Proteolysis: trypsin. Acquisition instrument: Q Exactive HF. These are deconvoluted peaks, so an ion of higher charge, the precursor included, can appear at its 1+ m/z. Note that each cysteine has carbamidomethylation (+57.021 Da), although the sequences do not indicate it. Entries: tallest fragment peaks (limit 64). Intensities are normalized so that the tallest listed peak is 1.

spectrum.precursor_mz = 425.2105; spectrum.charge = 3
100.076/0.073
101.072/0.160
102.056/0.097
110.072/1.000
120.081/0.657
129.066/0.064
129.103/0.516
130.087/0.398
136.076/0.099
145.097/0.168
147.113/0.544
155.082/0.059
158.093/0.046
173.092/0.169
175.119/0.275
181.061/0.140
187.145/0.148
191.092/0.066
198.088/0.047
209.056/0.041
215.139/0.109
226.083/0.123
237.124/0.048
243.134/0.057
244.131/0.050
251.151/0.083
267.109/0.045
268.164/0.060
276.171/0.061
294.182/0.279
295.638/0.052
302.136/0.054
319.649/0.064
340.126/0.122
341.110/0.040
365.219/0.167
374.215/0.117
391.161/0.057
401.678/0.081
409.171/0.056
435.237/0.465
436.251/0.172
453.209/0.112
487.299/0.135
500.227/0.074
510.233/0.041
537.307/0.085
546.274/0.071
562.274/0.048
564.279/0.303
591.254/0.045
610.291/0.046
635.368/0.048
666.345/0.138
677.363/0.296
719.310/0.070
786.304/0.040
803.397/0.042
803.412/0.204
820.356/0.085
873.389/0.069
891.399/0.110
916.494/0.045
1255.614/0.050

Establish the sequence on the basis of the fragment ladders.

For the precursor at m/z 425.2105 in charge state 3+, the neutral mass is 1272.610 Da.

y series, read from the C-terminus, starting from water plus a proton (19.018):
y1 147.113: +128.095 = K
y2 294.182: +147.069 = F
y3 365.219: +71.037 = A
y4 436.251: +71.032 = A
y5 537.307: +101.056 = T
y6 666.345: +129.038 = E
y7 803.412: +137.067 = H
y8 916.494: +113.082 = L/I
Interval from the last y ion to the full peptide (MH+): 357.12 = a gap of unknown composition

The steps fix [gap 357.12]LHETAAFK, where a mass stands for residues that they leave open. I and L are not distinguished.

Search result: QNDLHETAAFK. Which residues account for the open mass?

The gap of 357.12 is QND, calculated 357.128.
The peptide's calculated mass is 1272.610 Da.

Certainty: high, 99%
Peak identities: y1 +K (147.11); y2 +F (294.18); y3 +A (365.22); y4 +A (436.25); y5 +T (537.31); y6 +E (666.35); y7 +H (803.41); y8 +L (916.49); y1-H2O (129.10); y1-NH3 (130.09); y2-H2O (276.17); y10-H2O++ (564.28); b2-NH3 (226.08); b3-H2O (340.13); b3-NH3 (341.11); b4-H2O (453.21); b5-NH3 (591.25); b5-H2O++ (295.64); b6-H2O (719.31); b7-H2O (820.36); b8-H2O (891.40); a1 (101.07); internal-TA-CO (145.10); internal-TA-H2O (155.08); internal-TA (173.09); internal-TAA (244.13); internal-LH (251.15); internal-HE (267.11); internal-ETA (302.14); imm(E) (102.06); imm(H) (110.07); imm(F) (120.08)